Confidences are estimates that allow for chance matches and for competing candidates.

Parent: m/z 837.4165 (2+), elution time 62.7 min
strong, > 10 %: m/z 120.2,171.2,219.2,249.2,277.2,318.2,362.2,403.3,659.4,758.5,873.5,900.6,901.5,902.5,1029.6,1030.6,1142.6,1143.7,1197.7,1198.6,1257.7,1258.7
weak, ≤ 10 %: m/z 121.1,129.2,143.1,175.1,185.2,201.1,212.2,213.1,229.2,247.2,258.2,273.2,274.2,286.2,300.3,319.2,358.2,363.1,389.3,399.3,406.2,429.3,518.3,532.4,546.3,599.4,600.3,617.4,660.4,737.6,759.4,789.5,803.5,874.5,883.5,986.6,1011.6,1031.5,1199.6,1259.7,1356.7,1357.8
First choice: FEEAPNIDVGLGAWR
ID confidence: almost certain
Theoretical neutral mass: 1672.8209 Da; Explained intensity: 22%; Bond coverage: 8 of 14; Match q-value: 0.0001; Source protein: monoamine oxidase (A0A913YG98); Protein positions: 75-89; Observed mass: 1672.818 Da; Order not shown by the fragments: F1-E2, P5-N6, G10-W14
Explained peaks:
- 1197.7: y11+
- 1198.6: y11+ 13C
- 277.2: b2+
- 758.5: y7+
- 249.2: a2+
- 873.5: y8+
- 659.4: y6+
- 175.1: y1+
- 406.2: b3+
- 874.5: y8+ 13C
- 546.3: a5+
- 759.4: y7+ 13C
- 599.4: y11++
- 986.6: y9+

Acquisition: Biological source: Exaiptasia diaphana. Digest: trypsin. Spectra from Orbitrap Fusion Lumos, fragmentation method HCD. MS2 resolution: low (0.5 m/z tolerance).